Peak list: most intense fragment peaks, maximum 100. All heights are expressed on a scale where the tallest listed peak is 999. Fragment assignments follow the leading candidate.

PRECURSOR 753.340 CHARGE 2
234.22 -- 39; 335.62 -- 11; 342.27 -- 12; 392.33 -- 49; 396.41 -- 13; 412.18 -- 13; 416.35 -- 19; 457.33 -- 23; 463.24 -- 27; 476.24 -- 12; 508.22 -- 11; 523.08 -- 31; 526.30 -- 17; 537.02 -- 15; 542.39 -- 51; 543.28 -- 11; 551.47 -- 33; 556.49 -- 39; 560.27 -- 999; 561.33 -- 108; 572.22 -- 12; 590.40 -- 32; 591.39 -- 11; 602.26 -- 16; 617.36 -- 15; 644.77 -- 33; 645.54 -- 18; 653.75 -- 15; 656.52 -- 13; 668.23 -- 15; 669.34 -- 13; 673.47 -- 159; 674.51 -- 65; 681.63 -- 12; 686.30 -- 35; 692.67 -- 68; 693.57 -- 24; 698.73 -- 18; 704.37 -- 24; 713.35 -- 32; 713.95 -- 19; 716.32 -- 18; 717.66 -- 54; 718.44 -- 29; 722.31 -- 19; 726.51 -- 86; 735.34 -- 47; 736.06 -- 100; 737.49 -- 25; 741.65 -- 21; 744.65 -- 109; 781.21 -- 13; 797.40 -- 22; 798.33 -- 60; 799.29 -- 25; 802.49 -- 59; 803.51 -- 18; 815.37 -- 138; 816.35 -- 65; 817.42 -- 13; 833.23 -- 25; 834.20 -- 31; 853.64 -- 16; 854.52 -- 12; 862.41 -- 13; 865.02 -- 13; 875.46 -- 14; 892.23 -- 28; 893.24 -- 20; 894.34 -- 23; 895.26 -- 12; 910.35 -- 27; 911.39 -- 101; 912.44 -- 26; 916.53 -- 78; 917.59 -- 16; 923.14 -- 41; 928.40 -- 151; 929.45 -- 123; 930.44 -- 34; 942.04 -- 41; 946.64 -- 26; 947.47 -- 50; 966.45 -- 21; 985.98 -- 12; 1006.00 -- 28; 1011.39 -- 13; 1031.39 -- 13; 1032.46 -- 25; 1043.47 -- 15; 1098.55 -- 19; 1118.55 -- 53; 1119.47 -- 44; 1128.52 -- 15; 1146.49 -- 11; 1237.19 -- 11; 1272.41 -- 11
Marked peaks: y2 at 234.22, y4 at 392.33, y5 at 463.24, y6 at 560.27, y7 at 673.47, y8 at 802.49, y9 at 916.53, y11 at 1118.55, b6 at 590.40, b7 at 704.37, b8 at 833.23, y6-H2O at 542.39, b5-H2O at 457.33, b7-H2O at 686.30, b8-H2O at 815.37, b9-H2O at 928.40, precursor-H2O++ at 744.65, y6 13C at 561.33, b6 13C at 591.39, y7 13C at 674.51, y8 13C at 803.51, y9 13C at 917.59, y11 13C at 1119.47
Suggested sequence: ESGNSDNELPAGTSK
Confidence: 0.99
Alternative assignments: none close
Intensity explained: 54%
Observed mass: 1504.665 Da

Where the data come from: The study's record names Bathymodiolus thermophilus and Bathymodiolus azoricus. The sample: material: gill tissue. The proteins were cleaved with trypsin. Fragment masses are of low resolution, good to about 0.5 m/z.